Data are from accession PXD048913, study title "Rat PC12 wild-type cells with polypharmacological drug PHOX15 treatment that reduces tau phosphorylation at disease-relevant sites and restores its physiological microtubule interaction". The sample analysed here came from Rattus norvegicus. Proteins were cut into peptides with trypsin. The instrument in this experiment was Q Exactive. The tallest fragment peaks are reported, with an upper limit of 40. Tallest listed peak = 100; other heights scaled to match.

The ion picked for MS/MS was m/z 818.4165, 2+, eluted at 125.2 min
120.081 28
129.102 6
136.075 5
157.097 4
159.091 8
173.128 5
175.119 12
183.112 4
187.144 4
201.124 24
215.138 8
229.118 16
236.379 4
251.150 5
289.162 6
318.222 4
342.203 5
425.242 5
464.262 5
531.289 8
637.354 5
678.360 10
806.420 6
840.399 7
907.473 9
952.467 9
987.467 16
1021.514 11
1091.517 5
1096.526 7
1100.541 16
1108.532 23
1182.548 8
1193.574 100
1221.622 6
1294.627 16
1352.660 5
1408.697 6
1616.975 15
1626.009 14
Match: EVLTPGSWEAFMLR (0.99)
PTMs: none; Elemental formula: C75H114N18O21S; Precursor mass error: +3.5 ppm; Intensity explained: 54%; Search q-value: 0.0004; Protein match: Tuftelin-interacting protein 11 (Tfip11, Q5U2Y6); Protein positions: 597-610
Assignments:
| m/z | ion |
|---|---|
| 120.081 | imm(F) |
| 159.091 | imm(W) |
| 175.119 | y1 |
| 187.144 | int LT-CO |
| 201.124 | a2 |
| 215.138 | int LT |
| 229.118 | b2 |
| 342.203 | b3 |
| 425.242 | b4-H2O |
| 637.354 | y5 |
| 952.467 | y7 |
| 1096.526 | y9 |
| 1193.574 | y10 |
| 1294.627 | y11 |
Probable co-eluting peptide: LHNVFNDFLMLSNTQFIENR (3+), giving b2 251.150, y2 289.162, b4 464.262, y4 531.289, y5 678.360, y6 806.420, b7 840.399, b8 987.467, y8 1021.514, y9 1108.532, y10 1221.622, y11 1352.660